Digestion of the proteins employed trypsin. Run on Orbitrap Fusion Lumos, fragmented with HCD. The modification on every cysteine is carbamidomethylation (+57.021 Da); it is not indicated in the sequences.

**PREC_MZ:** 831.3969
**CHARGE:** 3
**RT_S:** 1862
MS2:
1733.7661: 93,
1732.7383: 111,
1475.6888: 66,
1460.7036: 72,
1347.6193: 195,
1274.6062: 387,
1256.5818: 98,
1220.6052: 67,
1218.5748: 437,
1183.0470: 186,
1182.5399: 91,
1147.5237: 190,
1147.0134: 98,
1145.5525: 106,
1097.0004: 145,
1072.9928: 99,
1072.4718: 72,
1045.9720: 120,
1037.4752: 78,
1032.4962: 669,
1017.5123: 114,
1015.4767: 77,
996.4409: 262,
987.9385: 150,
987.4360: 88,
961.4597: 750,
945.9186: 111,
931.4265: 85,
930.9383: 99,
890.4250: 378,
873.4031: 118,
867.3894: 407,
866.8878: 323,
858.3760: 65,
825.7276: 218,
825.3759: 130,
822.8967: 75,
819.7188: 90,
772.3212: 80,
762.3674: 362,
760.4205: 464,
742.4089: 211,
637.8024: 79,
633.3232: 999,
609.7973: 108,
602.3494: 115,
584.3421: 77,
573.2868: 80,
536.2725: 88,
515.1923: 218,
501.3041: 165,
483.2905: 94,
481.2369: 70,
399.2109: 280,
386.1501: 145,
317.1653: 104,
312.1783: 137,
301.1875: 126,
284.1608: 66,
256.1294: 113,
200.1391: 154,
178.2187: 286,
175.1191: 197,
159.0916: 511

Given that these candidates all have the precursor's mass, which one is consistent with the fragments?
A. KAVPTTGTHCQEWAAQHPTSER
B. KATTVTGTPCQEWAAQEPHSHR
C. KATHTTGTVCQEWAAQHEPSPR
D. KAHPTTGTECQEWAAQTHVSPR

The answer is B.

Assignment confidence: very high
What each peak is: W immonium at 159.09, y1+ at 175.12, b2+ at 200.14, int(GTP) at 256.13, b3-NH3+ at 284.16, b3+ at 301.19, y2+ at 312.18, y5++ at 317.17, int(PCQ) at 386.15, y3+ at 399.21, y8++ at 481.24, b5-H2O+ at 483.29, b5+ at 501.30, int(PCQE) at 515.19, y4+ at 536.27, b11++ at 573.29, b6-H2O+ at 584.34, b6+ at 602.35, y10++ at 609.80, y5+ at 633.32, b12++ at 637.80, b8-H2O+ at 742.41, b8+ at 760.42, y6+ at 762.37, prec-NH3+++ at 825.73, y14-NH3++ at 858.38, y14++ at 866.89, y14++ 13C at 867.39, y7-NH3+ at 873.40, y7+ at 890.43, y16++ at 945.92, y8+ at 961.46, y17-H2O++ at 987.44, y17-NH3++ at 987.94, y17++ at 996.44, y9-NH3+ at 1015.48, b10+ at 1017.51, y9+ at 1032.50, y18-NH3++ at 1037.48, y18++ at 1045.97, b11+ at 1145.55, y20++ at 1147.01, y20++ 13C at 1147.52, y21++ at 1182.54, y21++ 13C at 1183.05, y10+ at 1218.57, b12-H2O+ at 1256.58, b12+ at 1274.61, y11+ at 1347.62, b13+ at 1460.70, y12+ at 1475.69, y14+ at 1732.74